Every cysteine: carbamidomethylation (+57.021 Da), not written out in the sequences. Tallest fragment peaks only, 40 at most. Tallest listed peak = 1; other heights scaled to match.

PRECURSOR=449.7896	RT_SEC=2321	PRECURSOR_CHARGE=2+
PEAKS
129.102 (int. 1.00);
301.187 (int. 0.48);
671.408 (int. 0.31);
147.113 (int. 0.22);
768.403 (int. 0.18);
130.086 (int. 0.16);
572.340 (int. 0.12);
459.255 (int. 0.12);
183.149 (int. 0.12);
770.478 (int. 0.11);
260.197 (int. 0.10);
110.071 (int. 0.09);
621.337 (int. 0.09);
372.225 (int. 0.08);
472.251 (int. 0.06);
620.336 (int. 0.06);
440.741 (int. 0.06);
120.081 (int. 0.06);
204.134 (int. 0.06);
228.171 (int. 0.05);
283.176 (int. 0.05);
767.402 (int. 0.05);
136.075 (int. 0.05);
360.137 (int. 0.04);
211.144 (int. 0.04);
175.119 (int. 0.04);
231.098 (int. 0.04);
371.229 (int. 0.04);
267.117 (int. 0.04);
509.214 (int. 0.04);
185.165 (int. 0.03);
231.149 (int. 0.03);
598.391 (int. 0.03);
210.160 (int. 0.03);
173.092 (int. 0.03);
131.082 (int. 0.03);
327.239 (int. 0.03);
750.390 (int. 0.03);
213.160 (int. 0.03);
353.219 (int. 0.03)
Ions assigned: 147.113 -> y1+ +K, 204.134 -> y2+ +G, 301.187 -> y3+ +P, 372.225 -> y4+ +A, 459.255 -> y5+ +S, 572.340 -> y6+ +I, 671.408 -> y7+ +V, 770.478 -> y8+ +V, 228.171 -> b2+ +KV, 327.239 -> b3+ +V, 598.391 -> b6+ +ISA, 129.102 -> y1-H2O+, 130.086 -> y1-NH3+, 283.176 -> y3-H2O+, 210.160 -> b2-H2O+, 211.144 -> b2-NH3+, 185.165 -> VI-CO internal, 213.160 -> VI internal, 371.229 -> VISA internal
Best candidate: KVVISAPGK [secure, 99%]
PTMs: none
Theoretical neutral mass: 897.5648 Da
Precursor error: -0.1 ppm
Cleavages seen: 8 of 8
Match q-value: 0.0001
Neutral mass: 897.565 Da

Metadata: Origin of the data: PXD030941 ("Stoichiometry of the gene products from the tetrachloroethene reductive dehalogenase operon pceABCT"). The specimen is from Dehalobacter restrictus. Enzymatic digestion was performed using trypsin. Tandem mass spectra were obtained on Orbitrap Exploris 480 by means of HCD fragmentation.